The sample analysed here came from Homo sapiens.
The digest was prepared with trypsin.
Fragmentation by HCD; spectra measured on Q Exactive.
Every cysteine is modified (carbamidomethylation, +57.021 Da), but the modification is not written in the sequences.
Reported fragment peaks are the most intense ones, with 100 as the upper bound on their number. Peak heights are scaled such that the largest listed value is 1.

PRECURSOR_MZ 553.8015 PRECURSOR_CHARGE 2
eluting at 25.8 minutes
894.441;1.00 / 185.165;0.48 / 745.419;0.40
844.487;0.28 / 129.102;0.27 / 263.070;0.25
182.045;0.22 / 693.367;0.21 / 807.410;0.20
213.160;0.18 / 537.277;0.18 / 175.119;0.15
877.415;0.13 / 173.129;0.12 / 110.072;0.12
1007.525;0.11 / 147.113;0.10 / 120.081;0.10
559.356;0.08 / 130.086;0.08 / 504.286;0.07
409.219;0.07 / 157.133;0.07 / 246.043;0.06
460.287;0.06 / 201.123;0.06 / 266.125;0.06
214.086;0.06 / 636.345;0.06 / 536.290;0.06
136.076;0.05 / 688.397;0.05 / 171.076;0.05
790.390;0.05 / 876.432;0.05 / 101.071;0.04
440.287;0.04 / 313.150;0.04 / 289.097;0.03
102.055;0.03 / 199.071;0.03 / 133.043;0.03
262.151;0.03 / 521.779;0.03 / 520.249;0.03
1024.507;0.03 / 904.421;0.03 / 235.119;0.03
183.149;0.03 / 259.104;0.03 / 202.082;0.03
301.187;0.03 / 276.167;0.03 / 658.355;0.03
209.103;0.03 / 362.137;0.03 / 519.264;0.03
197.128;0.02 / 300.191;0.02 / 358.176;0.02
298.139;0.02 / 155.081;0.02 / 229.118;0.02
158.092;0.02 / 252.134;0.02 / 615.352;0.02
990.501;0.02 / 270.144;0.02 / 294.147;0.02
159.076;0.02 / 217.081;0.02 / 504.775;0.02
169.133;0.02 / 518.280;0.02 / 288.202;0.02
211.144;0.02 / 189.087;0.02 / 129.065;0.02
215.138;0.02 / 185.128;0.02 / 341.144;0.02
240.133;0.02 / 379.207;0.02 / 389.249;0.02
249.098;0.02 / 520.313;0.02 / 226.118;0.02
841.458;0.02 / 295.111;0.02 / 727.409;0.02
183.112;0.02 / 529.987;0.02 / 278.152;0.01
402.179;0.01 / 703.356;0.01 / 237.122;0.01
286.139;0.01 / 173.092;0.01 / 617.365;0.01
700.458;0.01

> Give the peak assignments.
101.071  imm Q
120.081  imm F
158.092  y1-NH3
173.129  LS-CO internal
175.119  y1
183.112  LS-H2O internal
185.165  a2
201.123  LS internal
202.082  SN internal
213.160  b2
259.104  SNG internal
262.151  y2
300.191  b3
409.219  y3
519.264  y4-H2O
520.249  y4-NH3
537.277  y4
636.345  y5
693.367  y6
790.390  y7-NH3
807.410  y7
876.432  y8-H2O
877.415  y8-NH3
894.441  y8
990.501  y9-NH3
1007.525  y9

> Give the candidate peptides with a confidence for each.
1. VLSNGVQFSR: 0.99

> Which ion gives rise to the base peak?
Ion y8 is the peak at m/z 894.441: the last 8 residues (SNGVQFSR), charge 1+.